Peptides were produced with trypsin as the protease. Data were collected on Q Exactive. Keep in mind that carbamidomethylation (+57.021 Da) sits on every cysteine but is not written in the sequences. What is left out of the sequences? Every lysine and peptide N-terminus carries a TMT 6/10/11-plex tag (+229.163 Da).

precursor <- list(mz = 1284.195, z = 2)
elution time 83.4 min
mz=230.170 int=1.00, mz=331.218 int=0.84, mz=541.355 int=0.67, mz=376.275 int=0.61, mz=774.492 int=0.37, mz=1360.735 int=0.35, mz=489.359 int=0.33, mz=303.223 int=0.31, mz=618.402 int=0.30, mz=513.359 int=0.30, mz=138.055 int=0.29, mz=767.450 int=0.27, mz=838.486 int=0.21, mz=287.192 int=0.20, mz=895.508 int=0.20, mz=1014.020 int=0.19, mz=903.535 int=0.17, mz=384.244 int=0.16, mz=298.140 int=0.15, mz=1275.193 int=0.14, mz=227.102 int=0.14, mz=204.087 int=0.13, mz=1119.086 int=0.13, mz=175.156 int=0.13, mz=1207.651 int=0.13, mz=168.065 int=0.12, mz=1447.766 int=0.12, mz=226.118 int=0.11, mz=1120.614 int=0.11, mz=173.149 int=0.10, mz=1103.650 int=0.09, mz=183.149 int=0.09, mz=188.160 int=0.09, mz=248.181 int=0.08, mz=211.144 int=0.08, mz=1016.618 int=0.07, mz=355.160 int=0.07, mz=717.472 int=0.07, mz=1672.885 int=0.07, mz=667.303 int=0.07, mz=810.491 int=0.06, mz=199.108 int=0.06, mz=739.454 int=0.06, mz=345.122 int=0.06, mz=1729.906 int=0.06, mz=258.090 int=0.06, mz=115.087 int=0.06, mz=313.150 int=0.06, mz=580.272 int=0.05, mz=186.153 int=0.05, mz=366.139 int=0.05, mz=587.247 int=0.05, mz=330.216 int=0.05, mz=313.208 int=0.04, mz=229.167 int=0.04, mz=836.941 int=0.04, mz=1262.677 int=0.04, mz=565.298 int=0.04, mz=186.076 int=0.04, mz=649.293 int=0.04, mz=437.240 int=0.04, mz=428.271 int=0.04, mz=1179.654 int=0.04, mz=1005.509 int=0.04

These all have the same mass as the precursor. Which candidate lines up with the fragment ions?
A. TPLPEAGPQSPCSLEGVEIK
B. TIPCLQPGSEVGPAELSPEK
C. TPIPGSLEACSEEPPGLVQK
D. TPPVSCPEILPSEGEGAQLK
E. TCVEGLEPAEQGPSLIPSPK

(A)

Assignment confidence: high
Fragment annotation:
mz,ion
376.275,y1
489.359,y2
618.402,y3
717.472,y4
774.492,y5
903.535,y6
1016.618,y7
1103.650,y8
1360.735,y10
1447.766,y11
1672.885,y13
836.941,y13^2
1729.906,y14
1014.020,y17^2
1119.086,y19^2
331.218,b1
428.271,b2
541.355,b3
767.450,b5
838.486,b6
895.508,b7
1120.614,b9
1207.651,b10
1005.509,y17-17^2
303.223,a1
513.359,a3
739.454,a5
810.491,a6
1179.654,a10
1275.193,precursor-18^2
183.149,int. PL-28
199.108,int. PE-28
211.144,int. PL
226.118,int. PQ
227.102,int. PE
258.090,int. PC
298.140,int. PEA
313.150,int. PQS
345.122,int. SPC
355.160,int. PEAG
437.240,int. PLPE
565.298,int. PLPEAG
580.272,int. PEAGPQ
587.247,int. PCSLE
230.170,cleaved tag